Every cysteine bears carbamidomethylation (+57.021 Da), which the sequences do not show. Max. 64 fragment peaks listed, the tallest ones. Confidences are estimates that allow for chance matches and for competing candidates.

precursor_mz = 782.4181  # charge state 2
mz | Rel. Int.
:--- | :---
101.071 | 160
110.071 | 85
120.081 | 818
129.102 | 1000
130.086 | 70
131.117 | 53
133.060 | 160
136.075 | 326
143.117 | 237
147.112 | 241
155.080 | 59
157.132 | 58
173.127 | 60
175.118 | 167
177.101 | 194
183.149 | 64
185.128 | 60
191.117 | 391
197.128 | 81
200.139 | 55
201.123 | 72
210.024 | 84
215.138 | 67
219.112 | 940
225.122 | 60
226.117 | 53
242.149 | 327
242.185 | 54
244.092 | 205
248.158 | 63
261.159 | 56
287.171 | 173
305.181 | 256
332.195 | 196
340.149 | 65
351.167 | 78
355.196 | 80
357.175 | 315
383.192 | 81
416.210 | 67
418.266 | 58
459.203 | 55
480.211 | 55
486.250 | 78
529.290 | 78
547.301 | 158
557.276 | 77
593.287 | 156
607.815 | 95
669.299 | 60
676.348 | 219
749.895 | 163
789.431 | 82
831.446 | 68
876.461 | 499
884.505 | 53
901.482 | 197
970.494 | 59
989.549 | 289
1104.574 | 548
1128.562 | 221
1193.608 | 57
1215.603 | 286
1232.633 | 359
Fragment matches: 101.071 (immonium Q), 120.081 (immonium F), 129.102 (y1-18), 130.086 (y1-17), 147.112 (y1), 157.132 (internal AI-28), 185.128 (internal AI), 191.117 (a2), 200.139 (y2-18), 201.123 (y2-17), 219.112 (b2), 242.149 (internal IQ), 244.092 (internal QD), 287.171 (y3-18), 305.181 (y3), 332.195 (b3), 357.175 (internal IQD), 418.266 (y4), 459.203 (internal SIEE), 529.290 (y5-18), 547.301 (y5), 607.815 (y11-18^2), 676.348 (y6), 789.431 (y7), 876.461 (y8), 989.549 (y9), 1104.574 (y10), 1128.562 (b10-18), 1215.603 (y11-17), 1232.633 (y11)
Candidate sequences:
1. FAIQDISIEELSAK | firm, 99%
Chemical formula: C70H114N16O24
Theoretical neutral mass: 1562.8192 Da
Error: +1.6 ppm
Share of listed intensity explained: 71%
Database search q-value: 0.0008
Species: Dictyostelium discoideum
Order not shown by the fragments: F1-A2, S12-A13

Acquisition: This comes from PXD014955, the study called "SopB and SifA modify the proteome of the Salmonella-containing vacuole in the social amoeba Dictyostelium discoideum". Organisms in this study: Dictyostelium discoideum and Salmonella enterica subsp. enterica serovar Typhimurium str. 14028S. The sample: fraction: gel slice 5. The digest was prepared with trypsin. Data were collected with HCD fragmentation on Q Exactive.